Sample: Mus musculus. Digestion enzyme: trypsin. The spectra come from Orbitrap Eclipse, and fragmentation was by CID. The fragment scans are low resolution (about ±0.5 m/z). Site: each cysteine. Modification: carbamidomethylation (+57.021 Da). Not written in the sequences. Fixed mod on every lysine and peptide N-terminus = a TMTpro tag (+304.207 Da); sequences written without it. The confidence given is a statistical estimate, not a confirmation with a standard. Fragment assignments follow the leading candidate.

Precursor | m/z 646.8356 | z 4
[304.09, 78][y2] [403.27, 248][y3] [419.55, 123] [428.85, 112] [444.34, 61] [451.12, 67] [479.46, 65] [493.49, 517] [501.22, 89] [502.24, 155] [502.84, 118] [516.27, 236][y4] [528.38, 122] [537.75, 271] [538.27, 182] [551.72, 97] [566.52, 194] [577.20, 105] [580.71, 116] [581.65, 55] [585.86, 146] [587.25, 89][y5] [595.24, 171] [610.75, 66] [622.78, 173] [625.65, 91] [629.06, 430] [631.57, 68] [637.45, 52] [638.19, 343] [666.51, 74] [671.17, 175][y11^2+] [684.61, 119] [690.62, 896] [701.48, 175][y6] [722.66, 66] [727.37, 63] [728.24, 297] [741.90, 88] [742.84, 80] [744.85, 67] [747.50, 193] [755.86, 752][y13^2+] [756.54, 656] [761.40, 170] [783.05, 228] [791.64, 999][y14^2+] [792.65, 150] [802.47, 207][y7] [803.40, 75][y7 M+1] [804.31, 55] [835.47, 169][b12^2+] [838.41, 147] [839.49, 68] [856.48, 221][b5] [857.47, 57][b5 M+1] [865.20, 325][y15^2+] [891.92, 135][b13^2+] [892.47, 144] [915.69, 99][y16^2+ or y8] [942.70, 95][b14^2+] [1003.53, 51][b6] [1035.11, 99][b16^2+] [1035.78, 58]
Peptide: YATDTFAGLCHQLTNALVER
Match confidence: confident
Calculated monoisotopic mass: 2583.3076 Da; Matched intensity: 36%; Bonds covered: 11 of 19; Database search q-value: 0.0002; Precursor neutral mass: 2583.313 Da